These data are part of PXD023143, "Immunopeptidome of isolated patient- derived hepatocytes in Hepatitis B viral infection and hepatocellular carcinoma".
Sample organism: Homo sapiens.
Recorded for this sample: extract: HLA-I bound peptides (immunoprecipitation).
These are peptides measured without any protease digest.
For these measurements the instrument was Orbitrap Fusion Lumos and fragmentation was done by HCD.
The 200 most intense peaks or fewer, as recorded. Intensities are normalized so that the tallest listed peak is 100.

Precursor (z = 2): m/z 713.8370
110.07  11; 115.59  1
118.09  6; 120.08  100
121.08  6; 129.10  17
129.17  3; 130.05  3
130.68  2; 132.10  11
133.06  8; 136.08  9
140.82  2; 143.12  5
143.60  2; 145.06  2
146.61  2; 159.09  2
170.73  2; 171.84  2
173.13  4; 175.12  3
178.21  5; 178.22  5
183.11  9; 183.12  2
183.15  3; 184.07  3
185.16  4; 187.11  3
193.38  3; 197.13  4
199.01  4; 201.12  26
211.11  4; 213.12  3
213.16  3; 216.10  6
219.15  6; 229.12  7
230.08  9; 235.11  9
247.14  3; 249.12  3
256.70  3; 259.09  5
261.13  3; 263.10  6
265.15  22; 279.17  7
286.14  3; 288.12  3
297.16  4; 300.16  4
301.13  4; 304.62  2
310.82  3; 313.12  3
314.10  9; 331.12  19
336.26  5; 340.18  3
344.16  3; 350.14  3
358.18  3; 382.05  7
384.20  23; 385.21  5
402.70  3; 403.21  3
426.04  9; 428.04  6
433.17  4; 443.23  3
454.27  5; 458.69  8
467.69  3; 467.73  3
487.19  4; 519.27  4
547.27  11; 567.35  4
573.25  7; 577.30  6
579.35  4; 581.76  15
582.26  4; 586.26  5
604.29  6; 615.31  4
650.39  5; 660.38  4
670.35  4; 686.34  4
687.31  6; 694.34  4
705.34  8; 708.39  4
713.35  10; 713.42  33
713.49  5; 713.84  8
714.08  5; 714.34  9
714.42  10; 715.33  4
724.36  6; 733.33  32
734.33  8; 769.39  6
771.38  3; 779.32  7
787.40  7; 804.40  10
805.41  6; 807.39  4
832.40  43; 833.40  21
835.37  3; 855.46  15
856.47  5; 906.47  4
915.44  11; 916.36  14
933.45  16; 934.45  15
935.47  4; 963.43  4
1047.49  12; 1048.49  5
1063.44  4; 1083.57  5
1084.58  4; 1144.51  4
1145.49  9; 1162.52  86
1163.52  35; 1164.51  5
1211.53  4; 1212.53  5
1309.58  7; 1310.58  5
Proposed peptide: FVHYGEVTNDFV - 99%
Modifications: none; Monoisotopic mass: 1425.6565 Da; Matched intensity: 60%; Backbone bonds with an ion: 10 of 11; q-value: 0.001; Neutral mass: 1425.659 Da
Marked peaks: 120.08 [imm. F], 1162.52 [b10], 832.40 [b7], 1163.52 [b10 isotope], 733.33 [b6], 201.12 [VT internal], 384.20 [b3], 265.15 [y2], 833.40 [b7 isotope], 331.12 [TND internal], 933.45 [b8], 581.76 [b10++], 934.45 [b8 isotope], 1047.49 [b9], 547.27 [b4], 915.44 [b8-H2O], 110.07 [imm. H], 804.40 [a7], 183.11 [VT-H2O internal], 230.08 [ND internal], 136.08 [imm. Y], 235.11 [DF-CO internal], 1145.49 [b10-NH3], 705.34 [a6], 734.33 [b6 isotope], 229.12 [EV internal], 1309.58 [b11], 573.25 [b10-NH3++], 121.08 [imm. F isotope], 805.41 [a7 isotope], 118.09 [y1], 219.15 [a2], 216.10 [TN internal], 263.10 [DF internal], 604.29 [b5], 385.21 [b3 isotope], 1048.49 [b9 isotope], 1310.58 [b11 isotope], 1144.51 [b10-H2O], 211.11 [EV-H2O internal], 694.34 [y6], 582.26 [b10++ isotope], 487.19 [HYGE internal], 519.27 [a4], 301.13 [HY internal], 173.13 [VT-CO internal], 247.14 [b2], 286.14 [GEV internal], 313.12 [TND-H2O internal], 350.14 [YGE internal]